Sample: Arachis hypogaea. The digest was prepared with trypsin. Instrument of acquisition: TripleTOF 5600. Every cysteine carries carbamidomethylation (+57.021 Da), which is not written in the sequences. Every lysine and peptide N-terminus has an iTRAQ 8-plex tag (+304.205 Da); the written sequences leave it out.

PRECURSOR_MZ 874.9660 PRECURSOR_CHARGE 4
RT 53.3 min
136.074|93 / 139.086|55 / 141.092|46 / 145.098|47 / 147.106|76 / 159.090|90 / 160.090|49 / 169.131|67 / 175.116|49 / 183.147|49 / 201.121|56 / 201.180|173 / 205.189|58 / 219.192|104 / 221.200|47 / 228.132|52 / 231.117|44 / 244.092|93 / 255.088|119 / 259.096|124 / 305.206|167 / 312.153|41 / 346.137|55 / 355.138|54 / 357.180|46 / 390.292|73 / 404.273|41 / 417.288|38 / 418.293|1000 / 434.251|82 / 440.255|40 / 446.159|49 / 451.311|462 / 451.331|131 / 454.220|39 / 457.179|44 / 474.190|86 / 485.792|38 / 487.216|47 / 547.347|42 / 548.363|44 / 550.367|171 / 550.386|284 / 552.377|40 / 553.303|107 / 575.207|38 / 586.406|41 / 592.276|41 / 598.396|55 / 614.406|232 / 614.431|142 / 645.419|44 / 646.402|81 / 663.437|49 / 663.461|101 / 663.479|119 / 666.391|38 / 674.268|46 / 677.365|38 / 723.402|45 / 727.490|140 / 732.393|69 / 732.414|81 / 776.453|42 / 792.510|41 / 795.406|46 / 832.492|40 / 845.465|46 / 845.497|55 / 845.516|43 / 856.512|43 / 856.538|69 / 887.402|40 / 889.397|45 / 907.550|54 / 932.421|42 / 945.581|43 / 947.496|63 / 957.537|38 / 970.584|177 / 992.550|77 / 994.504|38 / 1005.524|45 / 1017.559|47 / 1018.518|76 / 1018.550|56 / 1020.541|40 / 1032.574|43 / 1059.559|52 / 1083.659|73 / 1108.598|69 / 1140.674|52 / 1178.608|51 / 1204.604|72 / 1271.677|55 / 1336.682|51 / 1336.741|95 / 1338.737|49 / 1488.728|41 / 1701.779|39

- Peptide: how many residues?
  26 residues.

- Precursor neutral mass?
  3495.835 Da, found by subtracting 1.00728 from the m/z and multiplying the difference by 4.

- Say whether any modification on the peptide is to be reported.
  No reportable modification.

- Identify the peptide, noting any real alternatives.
    IPVIENLGATEDQFDTIDLSDNEIVK - 0.99

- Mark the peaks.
  - 390.292: a1
- 418.293: b1
- 451.311: y1
- 550.386: y2
- 586.406: a3
- 614.406: b3
- 663.479: y3
- 727.490: b4
- 792.510: y4
- 856.538: b5
- 970.584: b6
- 1083.659: b7
- 1108.598: y7
- 1140.674: b8
- 1336.741: y9

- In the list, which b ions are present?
  b1, b3, b4, b5, b6, b7 and b8.

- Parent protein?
  U2A'/phosphoprotein 32 family A C-terminal domain-containing protein (Ahy_A04g019610, A0A445DG83), residues 31 to 56; the same sequence is also encoded elsewhere (other genes: 1).